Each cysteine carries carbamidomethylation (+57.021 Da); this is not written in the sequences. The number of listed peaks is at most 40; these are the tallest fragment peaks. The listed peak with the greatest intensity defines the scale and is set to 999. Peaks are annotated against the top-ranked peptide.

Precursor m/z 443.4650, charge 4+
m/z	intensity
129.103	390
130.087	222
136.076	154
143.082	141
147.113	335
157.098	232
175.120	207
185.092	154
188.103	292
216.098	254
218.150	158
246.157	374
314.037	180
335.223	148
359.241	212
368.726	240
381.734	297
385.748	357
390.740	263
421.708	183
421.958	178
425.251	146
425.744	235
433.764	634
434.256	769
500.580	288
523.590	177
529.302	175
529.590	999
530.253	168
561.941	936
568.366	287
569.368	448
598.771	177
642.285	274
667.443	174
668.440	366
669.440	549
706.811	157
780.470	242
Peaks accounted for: 157.098: a(2); 175.120: y(1); 185.092: b(2); 246.157: y(2); 359.241: y(3); 421.708: y(15)++++; 421.958: y(15)++++ isotope; 500.580: y(13)+++; 529.590: y(14)+++; 561.941: y(15)+++; 642.285: b(12)++; 706.811: b(13)++
Best candidate: SPSPGRREEDGDELAR
Probability: 0.90
Not ruled out: none
Formula: C70H115N25O29
Monoisotopic mass: 1769.8293 Da
Precursor error: +0.9 ppm
Bonds covered: 7 of 15
From protein: Oxygen-dependent coproporphyrinogen-III oxidase, mitochondrial (Cpox, P36552)
Protein positions: 99-114
Observed mass: 1769.831 Da
Order not fixed by the main ion series: P4-D12

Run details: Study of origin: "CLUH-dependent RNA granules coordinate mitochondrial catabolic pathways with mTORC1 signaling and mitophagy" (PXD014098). Source organism: Mus musculus. Sample details: material: primary hepatocytes; genotype: liver-specific Cluh knockout. Protease used: trypsin. Fragment spectra were generated by HCD and measured on Q Exactive.